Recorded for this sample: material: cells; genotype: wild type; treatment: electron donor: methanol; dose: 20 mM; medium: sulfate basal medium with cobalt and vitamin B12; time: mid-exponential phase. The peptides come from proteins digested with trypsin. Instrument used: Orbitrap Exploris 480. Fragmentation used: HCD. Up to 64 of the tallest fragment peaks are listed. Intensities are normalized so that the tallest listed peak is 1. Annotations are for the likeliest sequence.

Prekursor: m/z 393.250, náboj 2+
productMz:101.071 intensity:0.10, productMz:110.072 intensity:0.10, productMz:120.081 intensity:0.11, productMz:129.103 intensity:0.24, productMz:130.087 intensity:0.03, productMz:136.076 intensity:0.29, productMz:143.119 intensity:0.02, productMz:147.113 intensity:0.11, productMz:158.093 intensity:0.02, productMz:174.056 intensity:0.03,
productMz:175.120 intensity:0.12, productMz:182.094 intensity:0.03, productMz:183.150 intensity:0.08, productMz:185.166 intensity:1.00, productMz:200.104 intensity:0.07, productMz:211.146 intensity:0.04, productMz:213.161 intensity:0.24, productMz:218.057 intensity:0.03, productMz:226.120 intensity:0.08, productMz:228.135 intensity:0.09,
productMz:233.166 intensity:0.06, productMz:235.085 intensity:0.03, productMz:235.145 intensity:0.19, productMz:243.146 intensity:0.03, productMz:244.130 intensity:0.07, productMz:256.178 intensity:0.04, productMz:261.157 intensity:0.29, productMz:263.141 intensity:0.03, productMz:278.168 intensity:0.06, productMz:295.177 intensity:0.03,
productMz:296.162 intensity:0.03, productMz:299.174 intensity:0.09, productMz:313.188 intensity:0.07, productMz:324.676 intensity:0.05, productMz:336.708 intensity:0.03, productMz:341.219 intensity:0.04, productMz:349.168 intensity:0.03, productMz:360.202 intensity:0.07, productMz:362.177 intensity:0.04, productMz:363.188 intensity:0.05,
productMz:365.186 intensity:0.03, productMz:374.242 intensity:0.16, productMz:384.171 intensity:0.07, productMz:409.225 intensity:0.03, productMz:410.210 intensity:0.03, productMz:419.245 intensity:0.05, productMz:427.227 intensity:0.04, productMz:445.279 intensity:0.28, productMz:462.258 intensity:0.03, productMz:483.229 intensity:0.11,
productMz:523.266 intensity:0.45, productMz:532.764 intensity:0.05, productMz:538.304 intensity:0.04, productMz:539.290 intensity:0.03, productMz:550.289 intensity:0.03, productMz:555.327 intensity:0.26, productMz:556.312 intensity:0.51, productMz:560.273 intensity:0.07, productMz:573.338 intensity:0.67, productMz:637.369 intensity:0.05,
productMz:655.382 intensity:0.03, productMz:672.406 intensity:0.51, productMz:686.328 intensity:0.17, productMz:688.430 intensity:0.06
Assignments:
Imm-Q	101.071
y1-H2O	129.103
y1-NH3	130.087
y1	147.113
a2	185.166
int QA	200.104
b2	213.161
int VQ	228.135
y2-H2O	243.146
y2-NH3	244.130
y2	261.157
int VQA	299.174
int QAL	313.188
y6²⁺	336.708
b3	341.219
y3	374.242
y4	445.279
y5-NH3	556.312
y5	573.338
y6-NH3	655.382
y6	672.406
Proposed peptide: IVQALNK - very strong, 99%
PTMs: none | Calculated mass: 784.4807 Da | Explained intensity: 59% | Neutral mass: 784.485 Da